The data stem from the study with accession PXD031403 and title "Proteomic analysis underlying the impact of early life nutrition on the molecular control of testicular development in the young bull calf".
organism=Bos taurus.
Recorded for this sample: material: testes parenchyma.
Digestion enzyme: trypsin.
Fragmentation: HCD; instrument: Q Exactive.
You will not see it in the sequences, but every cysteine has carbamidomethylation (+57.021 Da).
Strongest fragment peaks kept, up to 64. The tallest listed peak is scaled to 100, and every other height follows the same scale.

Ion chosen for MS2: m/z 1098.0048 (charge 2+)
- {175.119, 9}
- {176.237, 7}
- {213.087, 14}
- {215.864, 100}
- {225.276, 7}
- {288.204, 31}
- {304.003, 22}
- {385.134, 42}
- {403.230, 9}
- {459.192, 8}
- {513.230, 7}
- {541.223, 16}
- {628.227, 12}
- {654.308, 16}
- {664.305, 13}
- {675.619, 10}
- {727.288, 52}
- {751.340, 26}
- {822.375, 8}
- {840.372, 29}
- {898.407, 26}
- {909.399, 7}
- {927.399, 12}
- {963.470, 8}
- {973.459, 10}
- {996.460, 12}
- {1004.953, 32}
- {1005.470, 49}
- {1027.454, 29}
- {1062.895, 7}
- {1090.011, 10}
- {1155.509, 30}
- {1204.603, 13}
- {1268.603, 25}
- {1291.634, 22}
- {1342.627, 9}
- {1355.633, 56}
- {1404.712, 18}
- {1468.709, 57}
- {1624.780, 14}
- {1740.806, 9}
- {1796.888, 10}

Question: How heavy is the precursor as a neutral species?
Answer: 2193.995 Da, which is the difference m/z − 1.00728 multiplied by 2.

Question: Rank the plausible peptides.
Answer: ADPDGDGVLSLQEFSNM[Oxidation]DLR
Confidence: 99%

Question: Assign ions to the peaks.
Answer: 175.119 y1 | 213.087 int(DP) | 288.204 y2 | 385.134 int(DPDG) | 403.230 y3 | 541.223 int(PDGDGV) | 628.227 b7 | 664.305 y5 | 727.288 b8 | 751.340 y6 | 822.375 b9-H2O | 840.372 b9 | 898.407 y7 | 909.399 b10-H2O | 927.399 b10 | 996.460 y18-NH3²⁺ | 1004.953 y18²⁺ | 1027.454 y8 | 1155.509 y9 | 1268.603 y10 | 1291.634 y11-CH4SO | 1355.633 y11 | 1404.712 y12-CH4SO | 1468.709 y12 | 1624.780 y14

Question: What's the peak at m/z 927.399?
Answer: At m/z 927.399: b10, corresponding to the first 10 residues (ADPDGDGVLS), charge 1+.

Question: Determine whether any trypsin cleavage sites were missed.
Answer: No missed cleavages.